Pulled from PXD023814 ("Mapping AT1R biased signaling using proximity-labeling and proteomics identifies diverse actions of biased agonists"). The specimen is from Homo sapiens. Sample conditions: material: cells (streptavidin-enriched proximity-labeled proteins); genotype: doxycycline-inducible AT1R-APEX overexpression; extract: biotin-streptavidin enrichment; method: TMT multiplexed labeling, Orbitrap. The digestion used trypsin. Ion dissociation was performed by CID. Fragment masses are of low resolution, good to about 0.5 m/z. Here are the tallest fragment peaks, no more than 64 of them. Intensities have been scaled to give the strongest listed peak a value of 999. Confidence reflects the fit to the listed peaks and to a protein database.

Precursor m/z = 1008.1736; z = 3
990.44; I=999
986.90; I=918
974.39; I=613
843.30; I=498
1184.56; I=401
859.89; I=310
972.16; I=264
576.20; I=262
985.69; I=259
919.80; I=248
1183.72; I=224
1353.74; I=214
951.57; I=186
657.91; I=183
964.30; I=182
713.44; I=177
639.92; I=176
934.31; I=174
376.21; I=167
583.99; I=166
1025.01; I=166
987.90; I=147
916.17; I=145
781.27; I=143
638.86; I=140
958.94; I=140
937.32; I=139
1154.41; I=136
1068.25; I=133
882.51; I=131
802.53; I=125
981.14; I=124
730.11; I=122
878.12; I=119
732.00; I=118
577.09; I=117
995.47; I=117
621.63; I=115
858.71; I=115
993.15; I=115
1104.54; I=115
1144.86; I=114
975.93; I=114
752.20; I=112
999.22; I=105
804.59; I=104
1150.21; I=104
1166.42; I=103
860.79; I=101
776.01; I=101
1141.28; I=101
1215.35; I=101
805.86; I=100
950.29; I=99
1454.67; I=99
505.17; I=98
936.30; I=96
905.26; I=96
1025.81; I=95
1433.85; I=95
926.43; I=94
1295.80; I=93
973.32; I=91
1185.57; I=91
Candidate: (+229.16)-C(+57.02)ADPGLMPLPDTATGLDWTHLVDAAR
Probability: 0.90
Mods: a TMT 6/10/11-plex tag on the N-terminus and carbamidomethylation on C1
Chemical formula: C129[13C]4H209N34[15N]O41S2
Error: +3.3 ppm
Backbone bonds with an ion: 9 of 25
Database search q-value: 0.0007
Observed mass: 3021.499 Da
Stretches of unproven order: C1-D3, P4-G5, P8-L9, P10-A13, T14-L16, D17-W18, H20-R26
Explained peaks:
  576.20 b3
  577.09 b3 M+1
  730.11 b5
  776.01 b13-H2O++
  781.27 y7
  843.30 b6
  882.51 y8
  919.80 y17++
  974.39 b7
  1025.01 y19++
  1183.72 y10
  1184.56 b9
  1185.57 b9 M+1
  1353.74 y12 or b23++
  1454.67 y13